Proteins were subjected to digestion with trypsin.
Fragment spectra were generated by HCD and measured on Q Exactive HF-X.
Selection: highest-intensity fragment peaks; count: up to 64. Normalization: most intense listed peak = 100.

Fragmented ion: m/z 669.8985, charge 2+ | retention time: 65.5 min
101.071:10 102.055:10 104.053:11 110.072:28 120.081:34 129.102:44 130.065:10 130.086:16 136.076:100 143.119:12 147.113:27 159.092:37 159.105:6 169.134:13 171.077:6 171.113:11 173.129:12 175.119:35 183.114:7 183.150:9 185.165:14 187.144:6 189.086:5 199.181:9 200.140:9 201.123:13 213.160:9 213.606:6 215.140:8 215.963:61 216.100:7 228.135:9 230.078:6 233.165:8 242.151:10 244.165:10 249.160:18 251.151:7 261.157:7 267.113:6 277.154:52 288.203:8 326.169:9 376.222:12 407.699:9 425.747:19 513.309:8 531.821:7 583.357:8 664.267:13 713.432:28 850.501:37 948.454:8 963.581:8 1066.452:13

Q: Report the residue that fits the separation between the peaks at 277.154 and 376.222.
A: The distance between the peaks is 99.068, which fits the residue mass of valine (V), 99.068.

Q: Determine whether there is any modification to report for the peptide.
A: The answer is no.

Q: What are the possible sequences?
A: LYVIHSLPQIR (0.99)

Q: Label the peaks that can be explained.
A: 175.119 (y1) | 288.203 (y2) | 513.309 (y4) | 713.432 (y6) | 850.501 (y7) | 425.747 (y7^2) | 963.581 (y8) | 531.821 (y9^2) | 277.154 (b2) | 376.222 (b3) | 249.160 (a2) | 101.071 (Imm-Q) | 110.072 (Imm-H) | 136.076 (Imm-Y)

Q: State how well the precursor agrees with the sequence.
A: m/z (calc) = 669.8983; error = +0.4 ppm.

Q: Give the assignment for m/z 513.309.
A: m/z 513.309 is assigned as y4, that is, the last 4 residues (PQIR), charge 1+.

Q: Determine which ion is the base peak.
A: The m/z 136.076 peak is Imm-Y, meaning the immonium ion of tyrosine.